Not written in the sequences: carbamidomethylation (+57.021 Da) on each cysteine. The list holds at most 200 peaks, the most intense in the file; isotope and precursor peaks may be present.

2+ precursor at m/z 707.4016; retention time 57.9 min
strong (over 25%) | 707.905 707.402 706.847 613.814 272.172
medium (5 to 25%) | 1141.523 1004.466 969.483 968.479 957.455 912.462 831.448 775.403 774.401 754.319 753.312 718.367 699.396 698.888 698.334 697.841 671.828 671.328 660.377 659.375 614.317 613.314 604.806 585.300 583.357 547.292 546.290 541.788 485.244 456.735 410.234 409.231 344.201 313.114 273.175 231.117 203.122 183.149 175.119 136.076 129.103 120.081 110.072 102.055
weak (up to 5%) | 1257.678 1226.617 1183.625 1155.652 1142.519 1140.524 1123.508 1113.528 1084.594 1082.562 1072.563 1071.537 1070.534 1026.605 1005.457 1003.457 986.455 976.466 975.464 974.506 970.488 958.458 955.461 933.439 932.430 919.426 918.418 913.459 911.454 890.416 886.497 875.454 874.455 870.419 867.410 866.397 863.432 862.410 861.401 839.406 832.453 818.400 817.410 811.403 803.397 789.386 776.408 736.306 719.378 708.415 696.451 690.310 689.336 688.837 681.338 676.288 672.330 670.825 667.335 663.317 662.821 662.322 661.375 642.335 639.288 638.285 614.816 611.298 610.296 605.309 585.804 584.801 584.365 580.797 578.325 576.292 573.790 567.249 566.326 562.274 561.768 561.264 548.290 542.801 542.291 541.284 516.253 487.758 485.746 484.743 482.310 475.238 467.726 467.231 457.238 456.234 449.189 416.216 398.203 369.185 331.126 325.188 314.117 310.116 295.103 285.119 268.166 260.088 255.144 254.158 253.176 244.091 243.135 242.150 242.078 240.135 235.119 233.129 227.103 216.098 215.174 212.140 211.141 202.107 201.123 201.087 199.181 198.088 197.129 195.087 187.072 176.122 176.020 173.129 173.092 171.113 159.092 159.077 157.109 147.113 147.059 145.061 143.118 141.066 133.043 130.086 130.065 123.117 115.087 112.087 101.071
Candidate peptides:
#1 RVLVDLPNFQGR (0.90)
Mods: none | Monoisotopic mass: 1412.7888 Da | Matched intensity: 22% | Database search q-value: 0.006 | Source protein: FtsH protease (FTSH, D8LBE1) | Location: 430-441 | Measured neutral mass: 1412.789 Da
Ions assigned:
175.119: y1 +R
718.367: y6
831.448: y7 +L
583.357: b5
157.109: y1-H2O
566.326: b5-NH3
698.888: prec-NH3++
707.402: prec++
101.071: imm(Q)
112.087: imm(R-NH3)
120.081: imm(F)
176.122: y1 isotope
584.365: b5 isotope
707.905: prec++ isotope
832.453: y7 isotope

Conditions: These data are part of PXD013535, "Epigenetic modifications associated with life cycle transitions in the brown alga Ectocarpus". The sample is from Ectocarpus siliculosus. Conditions of this sample: strain: Ec32; material: histones from isolated nuclei; extract: acid-extracted histones, SDS-PAGE gel band, protease digest. Proteins were subjected to digestion with trypsin. The mass spectrometer used was Q Exactive HF-X, with HCD as the fragmentation method.